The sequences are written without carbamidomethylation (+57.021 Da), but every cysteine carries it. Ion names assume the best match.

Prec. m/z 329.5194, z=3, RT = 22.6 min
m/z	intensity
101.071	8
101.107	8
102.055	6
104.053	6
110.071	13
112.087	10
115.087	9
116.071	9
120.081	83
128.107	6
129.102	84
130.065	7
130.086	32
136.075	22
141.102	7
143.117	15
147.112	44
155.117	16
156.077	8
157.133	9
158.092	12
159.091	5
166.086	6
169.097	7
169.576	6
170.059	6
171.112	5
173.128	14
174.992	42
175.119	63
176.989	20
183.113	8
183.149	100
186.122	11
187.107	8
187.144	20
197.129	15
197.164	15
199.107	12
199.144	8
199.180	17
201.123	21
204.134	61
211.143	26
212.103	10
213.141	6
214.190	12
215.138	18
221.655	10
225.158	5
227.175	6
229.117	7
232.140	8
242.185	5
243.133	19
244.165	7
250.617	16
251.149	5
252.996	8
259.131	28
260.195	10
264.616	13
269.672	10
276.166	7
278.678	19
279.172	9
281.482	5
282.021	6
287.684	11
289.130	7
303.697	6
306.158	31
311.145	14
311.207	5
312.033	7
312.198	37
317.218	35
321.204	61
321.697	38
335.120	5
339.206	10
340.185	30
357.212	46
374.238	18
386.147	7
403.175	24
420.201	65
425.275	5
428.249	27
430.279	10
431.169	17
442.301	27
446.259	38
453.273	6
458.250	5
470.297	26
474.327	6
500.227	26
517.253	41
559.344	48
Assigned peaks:
- 175.119: y1+
- 306.158: y2+
- 420.201: y3+
- 517.253: y4+
- 259.131: y4++
- 242.185: b2+
- 357.212: b3+
- 470.297: b4+
- 158.092: y1-NH3+
- 289.130: y2-NH3+
- 403.175: y3-NH3+
- 500.227: y4-NH3+
- 250.617: y4-NH3++
- 225.158: b2-NH3+
- 340.185: b3-NH3+
- 453.273: b4-NH3+
- 101.107: a1+
- 214.190: a2+
- 442.301: a4+
- 104.053: imm(M)
- 112.087: imm(R-NH3)
Assignment: KIDIPNMR [99%]
Modified residues: none; Chemical formula: C42H75N13O12S; Error: -1.5 ppm; Explained intensity: 26%; Bond coverage: 6 of 7; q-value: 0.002; Observed mass: 985.536 Da; Stretches of unproven order: K1-I2

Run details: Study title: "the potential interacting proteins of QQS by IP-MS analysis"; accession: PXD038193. In terms of species, the sample is from Arabidopsis thaliana. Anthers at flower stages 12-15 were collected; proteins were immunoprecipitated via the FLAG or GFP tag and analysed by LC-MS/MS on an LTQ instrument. Peptides were produced with trypsin as the protease. The instrument was LTQ, and the fragmentation method was HCD.